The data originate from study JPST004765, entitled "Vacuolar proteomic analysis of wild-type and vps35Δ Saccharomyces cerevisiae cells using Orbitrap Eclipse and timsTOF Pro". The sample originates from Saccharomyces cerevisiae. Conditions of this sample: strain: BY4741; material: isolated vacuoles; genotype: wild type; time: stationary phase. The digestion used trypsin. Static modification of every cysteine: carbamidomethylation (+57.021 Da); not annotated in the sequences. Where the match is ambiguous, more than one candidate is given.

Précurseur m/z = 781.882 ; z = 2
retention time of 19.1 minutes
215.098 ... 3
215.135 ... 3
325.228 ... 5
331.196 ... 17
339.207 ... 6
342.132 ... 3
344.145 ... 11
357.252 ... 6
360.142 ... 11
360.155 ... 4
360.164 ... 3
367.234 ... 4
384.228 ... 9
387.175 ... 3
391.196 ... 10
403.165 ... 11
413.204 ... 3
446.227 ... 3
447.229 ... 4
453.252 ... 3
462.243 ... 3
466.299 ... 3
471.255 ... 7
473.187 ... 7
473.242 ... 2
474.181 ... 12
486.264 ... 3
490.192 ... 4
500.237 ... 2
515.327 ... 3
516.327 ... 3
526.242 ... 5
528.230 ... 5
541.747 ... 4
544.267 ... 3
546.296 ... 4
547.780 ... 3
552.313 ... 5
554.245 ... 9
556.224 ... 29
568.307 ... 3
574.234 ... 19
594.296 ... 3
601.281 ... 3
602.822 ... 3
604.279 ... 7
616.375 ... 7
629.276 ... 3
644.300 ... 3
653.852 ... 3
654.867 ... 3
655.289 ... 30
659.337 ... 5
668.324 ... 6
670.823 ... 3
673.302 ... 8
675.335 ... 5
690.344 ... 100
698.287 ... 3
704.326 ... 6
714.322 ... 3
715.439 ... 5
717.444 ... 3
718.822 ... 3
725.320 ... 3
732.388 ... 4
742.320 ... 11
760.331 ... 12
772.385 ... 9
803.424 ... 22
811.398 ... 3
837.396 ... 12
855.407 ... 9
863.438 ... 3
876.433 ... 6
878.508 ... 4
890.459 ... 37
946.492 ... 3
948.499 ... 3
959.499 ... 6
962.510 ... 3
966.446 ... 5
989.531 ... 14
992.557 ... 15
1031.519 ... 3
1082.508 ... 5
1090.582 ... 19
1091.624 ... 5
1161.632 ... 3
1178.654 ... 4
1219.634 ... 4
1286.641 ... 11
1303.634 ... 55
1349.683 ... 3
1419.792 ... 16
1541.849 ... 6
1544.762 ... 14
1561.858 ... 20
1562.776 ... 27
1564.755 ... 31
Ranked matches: {"DVEETVSIPFDPSK": "99%"}
Modified residues: none | Calculated mass: 1561.7512 Da | Cleavages seen: 8 of 13 | Source protein: Endoplasmic reticulum transmembrane helix translocase (SPF1, P39986) | Species: Saccharomyces cerevisiae | Precursor neutral mass: 1561.749 Da
Assigned peaks: y3 at 331.196 | b3 at 344.145 | internal-EET at 360.142 | internal-PFD at 360.155 | y4 at 446.227 | b4 at 473.187 | y9-H2O^2+ at 486.264 | b5-H2O at 556.224 | b5 at 574.234 | b6-H2O at 655.289 | b6 at 673.302 | y6 at 690.344 | b7-H2O at 742.320 | b7 at 760.331 | y7 at 803.424 | b8-H2O at 855.407 | y8 at 890.459 | y9 at 989.531 | y10 at 1090.582 | y11 at 1219.634